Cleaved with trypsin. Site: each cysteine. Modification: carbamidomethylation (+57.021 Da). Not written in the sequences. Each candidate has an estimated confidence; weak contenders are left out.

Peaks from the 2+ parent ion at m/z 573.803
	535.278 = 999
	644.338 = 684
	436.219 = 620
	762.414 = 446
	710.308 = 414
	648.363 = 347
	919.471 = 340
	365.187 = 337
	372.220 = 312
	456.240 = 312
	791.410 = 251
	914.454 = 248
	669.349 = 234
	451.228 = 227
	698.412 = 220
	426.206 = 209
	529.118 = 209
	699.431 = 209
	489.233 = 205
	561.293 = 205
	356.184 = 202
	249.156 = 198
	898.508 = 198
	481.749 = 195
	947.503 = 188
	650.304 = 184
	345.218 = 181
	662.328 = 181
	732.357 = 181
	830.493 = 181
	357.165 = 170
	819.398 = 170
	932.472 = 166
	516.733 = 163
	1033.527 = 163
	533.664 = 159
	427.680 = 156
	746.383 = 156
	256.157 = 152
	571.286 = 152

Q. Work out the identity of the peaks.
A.
365.187 → y3
436.219 → y4
762.414 → y7
481.749 → y9^2
1033.527 → y10
372.220 → y4-CH4SO
698.412 → y7-CH4SO
456.240 → int ENLV

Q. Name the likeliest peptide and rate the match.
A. LAAENLVAAM(ox)K
Match confidence: 0.90

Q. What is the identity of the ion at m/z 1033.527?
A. The annotation at m/z 1033.527 is y10, which stands for the last 10 residues (AAENLVAAMK), charge 1+.

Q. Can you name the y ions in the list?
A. y3, y4, y7, y9 and y10.